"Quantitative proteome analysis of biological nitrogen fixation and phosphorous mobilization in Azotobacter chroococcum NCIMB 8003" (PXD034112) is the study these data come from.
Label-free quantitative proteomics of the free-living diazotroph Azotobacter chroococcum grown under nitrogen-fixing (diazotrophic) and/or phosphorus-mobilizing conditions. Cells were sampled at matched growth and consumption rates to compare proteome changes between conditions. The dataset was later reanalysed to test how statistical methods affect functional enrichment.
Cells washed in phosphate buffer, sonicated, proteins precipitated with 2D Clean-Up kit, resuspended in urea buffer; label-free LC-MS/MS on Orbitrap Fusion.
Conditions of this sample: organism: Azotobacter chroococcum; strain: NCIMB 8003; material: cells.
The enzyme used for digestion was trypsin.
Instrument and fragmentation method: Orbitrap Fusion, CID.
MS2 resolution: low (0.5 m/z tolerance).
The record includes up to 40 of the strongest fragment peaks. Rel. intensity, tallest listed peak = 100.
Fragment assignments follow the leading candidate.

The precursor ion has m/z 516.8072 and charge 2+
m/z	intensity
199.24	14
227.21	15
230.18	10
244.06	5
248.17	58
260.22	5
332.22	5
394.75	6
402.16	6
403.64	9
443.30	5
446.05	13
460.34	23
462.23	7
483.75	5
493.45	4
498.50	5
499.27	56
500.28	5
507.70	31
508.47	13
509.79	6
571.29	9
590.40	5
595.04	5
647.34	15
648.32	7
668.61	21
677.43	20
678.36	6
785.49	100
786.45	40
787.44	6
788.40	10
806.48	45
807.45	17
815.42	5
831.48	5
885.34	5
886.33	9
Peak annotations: 248.17: y(2) +TK, 462.23: y(4) +VD, 590.40: y(5) +K, 677.43: y(6) +S, 806.48: y(7) +E, 403.64: y(7)++, 460.34: y(8)++ +L, 227.21: b(2) +IL, 443.30: b(4) +ES, 571.29: b(5) +K, 785.49: b(7) +VD, 230.18: y(2)-H2O, 788.40: y(7)-H2O, 394.75: y(7)-H2O++, 199.24: a(2), 507.70: prec-H2O++, 678.36: y(6) isotope, 786.45: b(7) isotope, 807.45: y(7) isotope
Call: ILESKVDTK [very strong, 99%]
PTMs: none | Elemental formula: C45H81N11O16 | Precursor mass error: +13.1 ppm | Explained intensity: 68% | Stretches of unproven order: V6-D7, T8-K9